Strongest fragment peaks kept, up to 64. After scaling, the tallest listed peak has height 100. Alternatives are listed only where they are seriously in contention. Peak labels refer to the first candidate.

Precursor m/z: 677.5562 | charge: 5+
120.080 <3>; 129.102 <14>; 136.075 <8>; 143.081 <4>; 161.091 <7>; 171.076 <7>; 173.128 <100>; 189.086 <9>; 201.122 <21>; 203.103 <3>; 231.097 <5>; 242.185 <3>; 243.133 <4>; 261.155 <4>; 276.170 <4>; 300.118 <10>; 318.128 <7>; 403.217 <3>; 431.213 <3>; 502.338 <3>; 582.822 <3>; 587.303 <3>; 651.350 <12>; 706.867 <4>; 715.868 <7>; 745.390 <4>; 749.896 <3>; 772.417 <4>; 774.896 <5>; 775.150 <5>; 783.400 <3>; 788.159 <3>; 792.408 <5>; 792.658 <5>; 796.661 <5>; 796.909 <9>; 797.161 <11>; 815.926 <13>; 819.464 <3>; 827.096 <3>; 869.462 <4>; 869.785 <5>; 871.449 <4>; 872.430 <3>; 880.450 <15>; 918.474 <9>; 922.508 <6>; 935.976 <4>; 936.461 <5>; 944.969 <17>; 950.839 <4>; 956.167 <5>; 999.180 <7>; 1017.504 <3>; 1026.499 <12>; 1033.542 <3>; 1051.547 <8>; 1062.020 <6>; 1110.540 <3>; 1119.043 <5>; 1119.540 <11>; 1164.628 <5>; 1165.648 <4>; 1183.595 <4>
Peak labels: 120.08 = imm. F, 129.10 = y1-H2O, 136.08 = imm. Y, 161.09 = int. ST-CO, 171.08 = int. ST-H2O, 173.13 = a2, 189.09 = int. ST, 201.12 = b2, 203.10 = int. TE-CO, 231.10 = int. TE, 242.19 = int. KL, 243.13 = int. EL, 261.16 = y2, 276.17 = int. FK, 300.12 = int. STE-H2O, 318.13 = int. STE, 431.21 = int. LSTE, 502.34 = int. LFKL, 582.82 = y9^2, 587.30 = y14^3, 651.35 = y10^2, 706.87 = y11-H2O^2, 715.87 = y11^2, 772.42 = y12^2, 815.93 = y13^2, 869.46 = y21^3, 871.45 = y14-H2O^2, 880.45 = y14^2, 918.47 = y22^3, 922.51 = y7, 935.98 = y15-H2O^2, 936.46 = y15-NH3^2, 944.97 = y15^2, 956.17 = y23^3, 999.18 = y24^3, 1017.50 = y16-H2O^2, 1026.50 = y16^2, 1033.54 = y8-H2O, 1051.55 = y8, 1062.02 = y17^2, 1110.54 = y18-NH3^2, 1119.04 = y18^2, 1119.54 = y18^2 13C, 1164.63 = y9
Candidates:
1) SLSTELFKLKNAYEESLEHLETFKRENK (near certain, 99%)
Modified residues: none; Elemental formula: C151H239N39O49; Precursor error: +1.1 ppm; Backbone bonds with an ion: 18 of 27; Residues whose order the peaks leave open: S1-L2, S3-T4, K8-K10, T22-E26, N27-K28

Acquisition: The sample under study is from Homo sapiens. Conditions of this sample: clinical group: histologically normal; time: fetal; material: heart; extract: basic reversed-phase peptide fractionation; method: basic reversed-phase fractionation, LTQ Orbitrap Elite; fraction: 17. The digest was prepared with trypsin. Fragmentation mode: HCD.